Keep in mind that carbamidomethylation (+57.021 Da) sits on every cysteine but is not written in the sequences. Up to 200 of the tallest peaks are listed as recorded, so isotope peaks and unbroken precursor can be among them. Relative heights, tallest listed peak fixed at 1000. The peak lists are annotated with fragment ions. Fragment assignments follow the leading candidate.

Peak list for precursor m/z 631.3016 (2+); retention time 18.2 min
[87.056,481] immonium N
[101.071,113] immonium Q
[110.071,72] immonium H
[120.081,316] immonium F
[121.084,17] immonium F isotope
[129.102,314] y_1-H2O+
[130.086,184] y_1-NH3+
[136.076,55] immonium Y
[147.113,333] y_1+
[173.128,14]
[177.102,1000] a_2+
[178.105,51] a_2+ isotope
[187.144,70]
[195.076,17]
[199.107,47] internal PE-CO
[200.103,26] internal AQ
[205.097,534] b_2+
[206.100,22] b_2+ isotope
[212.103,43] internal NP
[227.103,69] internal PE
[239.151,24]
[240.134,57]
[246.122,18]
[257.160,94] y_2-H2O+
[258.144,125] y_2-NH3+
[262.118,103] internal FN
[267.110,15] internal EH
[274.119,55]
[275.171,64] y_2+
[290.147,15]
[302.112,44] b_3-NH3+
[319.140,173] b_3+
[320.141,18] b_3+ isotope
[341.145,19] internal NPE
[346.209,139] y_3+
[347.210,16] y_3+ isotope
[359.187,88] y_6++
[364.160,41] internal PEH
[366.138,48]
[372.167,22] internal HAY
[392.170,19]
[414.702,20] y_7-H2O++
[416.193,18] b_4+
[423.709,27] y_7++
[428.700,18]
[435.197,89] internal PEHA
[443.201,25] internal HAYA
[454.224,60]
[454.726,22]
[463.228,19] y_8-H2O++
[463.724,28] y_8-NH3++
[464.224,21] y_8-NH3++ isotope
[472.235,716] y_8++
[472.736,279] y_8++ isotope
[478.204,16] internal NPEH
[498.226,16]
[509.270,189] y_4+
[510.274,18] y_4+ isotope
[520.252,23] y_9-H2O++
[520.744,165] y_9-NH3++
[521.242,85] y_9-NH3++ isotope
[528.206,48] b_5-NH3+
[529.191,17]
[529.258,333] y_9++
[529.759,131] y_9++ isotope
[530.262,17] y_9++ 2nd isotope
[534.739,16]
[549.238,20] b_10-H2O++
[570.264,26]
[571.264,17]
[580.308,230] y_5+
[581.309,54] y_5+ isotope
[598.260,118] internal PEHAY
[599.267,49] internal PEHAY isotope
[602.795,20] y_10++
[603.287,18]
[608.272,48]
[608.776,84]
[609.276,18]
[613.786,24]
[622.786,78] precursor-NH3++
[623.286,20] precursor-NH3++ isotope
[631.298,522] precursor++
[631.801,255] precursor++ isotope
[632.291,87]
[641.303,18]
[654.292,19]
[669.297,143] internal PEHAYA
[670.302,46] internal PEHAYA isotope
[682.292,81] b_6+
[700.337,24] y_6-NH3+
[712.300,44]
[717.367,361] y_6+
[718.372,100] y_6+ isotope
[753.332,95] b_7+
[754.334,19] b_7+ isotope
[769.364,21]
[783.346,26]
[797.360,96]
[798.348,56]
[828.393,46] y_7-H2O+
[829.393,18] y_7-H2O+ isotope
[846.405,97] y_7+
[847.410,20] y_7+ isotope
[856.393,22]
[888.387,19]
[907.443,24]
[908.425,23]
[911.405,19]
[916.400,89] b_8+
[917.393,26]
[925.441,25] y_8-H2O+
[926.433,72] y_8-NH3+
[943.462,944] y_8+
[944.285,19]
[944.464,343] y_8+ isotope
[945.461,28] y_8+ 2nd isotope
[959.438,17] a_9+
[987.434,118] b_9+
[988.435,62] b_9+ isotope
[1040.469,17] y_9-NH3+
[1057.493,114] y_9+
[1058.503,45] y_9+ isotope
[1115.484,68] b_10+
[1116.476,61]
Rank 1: GFNPEHAYAQK (99%)
PTMs: none
Elemental formula: C57H80N16O17
Precursor error: -0.1 ppm
Intensity explained: 90%
Bonds covered: 10 of 10
From protein: Uncharacterized protein (NEZAVI_LOCUS12840, A0A9P0HLX6)
Taxon: Nezara viridula

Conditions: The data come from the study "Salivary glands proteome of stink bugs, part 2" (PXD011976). Sample organism: Nezara viridula. Salivary glands from four mature females dissected, crushed and sonicated in extraction buffer; reduced, alkylated, cleaned up with a 2D Clean-Up Kit, digested in solution with trypsin; LC-MS/MS on Q Exactive Plus, positive ion mode. The sample: material: salivary glands; sex and stage: mature female; extract: soluble protein extract, trypsin digest. Proteins were subjected to digestion with trypsin. Measured on Q Exactive Plus.